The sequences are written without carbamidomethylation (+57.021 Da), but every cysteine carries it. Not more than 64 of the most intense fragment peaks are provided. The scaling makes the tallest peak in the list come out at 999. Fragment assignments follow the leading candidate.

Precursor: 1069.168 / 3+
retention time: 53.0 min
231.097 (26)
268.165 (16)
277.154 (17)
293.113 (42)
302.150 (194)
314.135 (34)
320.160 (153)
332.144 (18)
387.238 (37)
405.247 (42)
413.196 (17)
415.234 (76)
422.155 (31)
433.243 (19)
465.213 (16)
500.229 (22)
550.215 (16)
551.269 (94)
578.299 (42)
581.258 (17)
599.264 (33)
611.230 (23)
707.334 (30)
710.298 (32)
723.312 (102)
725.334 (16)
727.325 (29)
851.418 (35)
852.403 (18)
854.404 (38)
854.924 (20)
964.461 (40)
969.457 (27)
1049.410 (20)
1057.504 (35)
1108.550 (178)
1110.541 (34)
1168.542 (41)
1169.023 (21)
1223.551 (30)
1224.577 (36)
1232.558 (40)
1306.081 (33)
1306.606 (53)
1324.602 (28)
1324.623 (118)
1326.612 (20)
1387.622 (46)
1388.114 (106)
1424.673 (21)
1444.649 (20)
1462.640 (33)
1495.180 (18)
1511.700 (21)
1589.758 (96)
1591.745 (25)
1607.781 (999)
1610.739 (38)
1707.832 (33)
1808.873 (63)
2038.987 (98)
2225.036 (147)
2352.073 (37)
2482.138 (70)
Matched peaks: y(5) = 551.269, y(7) +GD = 723.312, y(8) +K = 851.418, y(11) +GSL = 1108.550, y(12) +D = 1223.551, y(13) +T = 1324.623, y(16) +PSV = 1607.781, y(23) = 2352.073, b(3) +FAT = 320.160, b(4) +I = 433.243, b(7) +YEE = 854.404, y(13)-H2O = 1306.606, y(16)-H2O = 1589.758, y(24)-NH3(2+) = 1232.558, b(3)-H2O = 302.150, b(4)-H2O = 415.234, b(5)-H2O = 578.299, b(6)-H2O = 707.334, a(4) = 405.247, ET internal = 231.097, IY internal = 277.154, YE internal = 293.113, TET-H2O internal = 314.135, TET internal = 332.144, YEE internal = 422.155, YEEQ internal = 550.215
Peptide: FATIYEEQGETETVPSVTDGSLKGDSSTEK (90%)
Mods: none | Explained intensity: 65% | Cleavages seen: 10 of 29 | Protein: histidine kinase (SMACR_06529, A0A8S8ZE35) | Order not shown by the fragments: F1-T3, Y5-E7, Q8-V14, P15-V17, G20-L22, G24-D25, S26-K30

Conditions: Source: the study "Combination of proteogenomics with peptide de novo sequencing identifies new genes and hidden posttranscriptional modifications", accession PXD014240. This one is from Sordaria macrospora. Experimental condition: strain: R19027 (wild type); genotype: wild type; genome: PRJNA391581; material: mycelium; time: 7 days; medium: BMM liquid medium; method: trypsin digestion, pH 8. Proteins were digested with trypsin.